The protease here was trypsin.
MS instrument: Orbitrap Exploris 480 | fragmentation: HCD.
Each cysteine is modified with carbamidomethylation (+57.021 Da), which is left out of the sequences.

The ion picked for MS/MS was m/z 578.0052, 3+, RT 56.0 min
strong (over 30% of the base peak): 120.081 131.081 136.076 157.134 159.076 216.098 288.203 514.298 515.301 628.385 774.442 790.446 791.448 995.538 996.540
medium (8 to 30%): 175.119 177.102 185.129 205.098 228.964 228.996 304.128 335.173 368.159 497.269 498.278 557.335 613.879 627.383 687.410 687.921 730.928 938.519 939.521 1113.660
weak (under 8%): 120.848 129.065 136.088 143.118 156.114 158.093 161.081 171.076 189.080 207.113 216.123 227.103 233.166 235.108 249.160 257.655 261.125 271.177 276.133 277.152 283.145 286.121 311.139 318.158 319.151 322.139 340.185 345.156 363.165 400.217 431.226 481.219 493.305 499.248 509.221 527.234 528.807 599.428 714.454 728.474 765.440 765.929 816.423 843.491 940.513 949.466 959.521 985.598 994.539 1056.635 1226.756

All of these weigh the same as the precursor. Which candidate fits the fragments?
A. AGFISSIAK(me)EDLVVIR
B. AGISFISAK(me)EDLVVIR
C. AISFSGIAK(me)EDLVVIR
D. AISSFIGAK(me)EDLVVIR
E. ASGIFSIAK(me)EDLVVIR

Candidate D: AISSFIGAK(me)EDLVVIR.

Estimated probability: 85%
Labelled peaks: 120.08 [imm F] | 157.13 [a2] | 158.09 [y1-17] | 175.12 [y1] | 185.13 [b2] | 271.18 [y2-17] | 288.20 [y2] | 304.13 [internal SSF-18] | 322.14 [internal SSF] | 400.22 [internal GAK(me)E] | 493.31 [y8(2+)] | 557.34 [y10(2+)] | 599.43 [y5] | 613.88 [y11(2+)] | 687.41 [y12(2+)] | 714.45 [y6] | 730.93 [y13(2+)] | 765.44 [y14-18(2+)] | 765.93 [y14-17(2+)] | 774.44 [y14(2+)] | 843.49 [y7] | 985.60 [y8] | 1056.64 [y9] | 1113.66 [y10] | 1226.76 [y11]